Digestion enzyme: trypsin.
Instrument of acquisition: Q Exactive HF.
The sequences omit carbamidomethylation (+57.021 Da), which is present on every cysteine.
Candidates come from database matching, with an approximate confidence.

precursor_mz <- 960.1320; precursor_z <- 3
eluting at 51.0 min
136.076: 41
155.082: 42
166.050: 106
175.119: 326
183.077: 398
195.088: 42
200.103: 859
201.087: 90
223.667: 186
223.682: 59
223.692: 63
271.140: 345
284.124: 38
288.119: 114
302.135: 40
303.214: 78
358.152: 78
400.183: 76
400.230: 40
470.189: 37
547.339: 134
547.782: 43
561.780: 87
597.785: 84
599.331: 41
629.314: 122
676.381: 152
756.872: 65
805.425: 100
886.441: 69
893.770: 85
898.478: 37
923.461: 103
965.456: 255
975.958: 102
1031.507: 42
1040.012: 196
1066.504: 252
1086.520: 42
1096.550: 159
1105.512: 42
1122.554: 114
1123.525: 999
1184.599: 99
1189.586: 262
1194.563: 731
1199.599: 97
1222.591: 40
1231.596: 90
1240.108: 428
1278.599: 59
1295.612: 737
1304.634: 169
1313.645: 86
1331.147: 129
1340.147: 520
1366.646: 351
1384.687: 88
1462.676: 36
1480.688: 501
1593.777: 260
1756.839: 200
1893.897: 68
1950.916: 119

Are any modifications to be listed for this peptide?
No, there is none to report.

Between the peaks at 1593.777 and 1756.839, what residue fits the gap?
A gap of 163.062 fits tyrosine (Y), residue mass 163.063.

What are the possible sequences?
AQAETGEIKGHYLNATAGTCEEMIKR (prob. 0.99)

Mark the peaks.
y9 at 1123.525 | b2 at 200.103 | y11 at 1295.612 | y10 at 1194.563 | y24++ at 1340.147 | y13 at 1480.688 | y22++ at 1240.108 | b2-NH3 at 183.077 | y12 at 1366.646 | b3 at 271.140 | y1 at 175.119 | y21++ at 1189.586 | y14 at 1593.777 | y7 at 965.456 | y8 at 1066.504 | y15 at 1756.839 | y18++ at 1040.012 | y23++ at 1304.634 | y19++ at 1096.550 | y5 at 676.381 | y4 at 547.339 | y24-H2O++ at 1331.147 | y17 at 1950.916 | b11 at 1122.554 | ETG internal at 288.119 | y17++ at 975.958 | y6 at 805.425 | y22-NH3++ at 1231.596 | AE internal at 201.087 | b11++ at 561.780 | y24+++ at 893.770 | y10++ at 597.785 | GHY internal at 358.152 | y2 at 303.214 | b4 at 400.183 | y16 at 1893.897 | b14++ at 756.872 | GH internal at 195.088 | Imm-Y at 136.076 | AET internal at 302.135 | AET-H2O internal at 284.124 | y13-H2O at 1462.676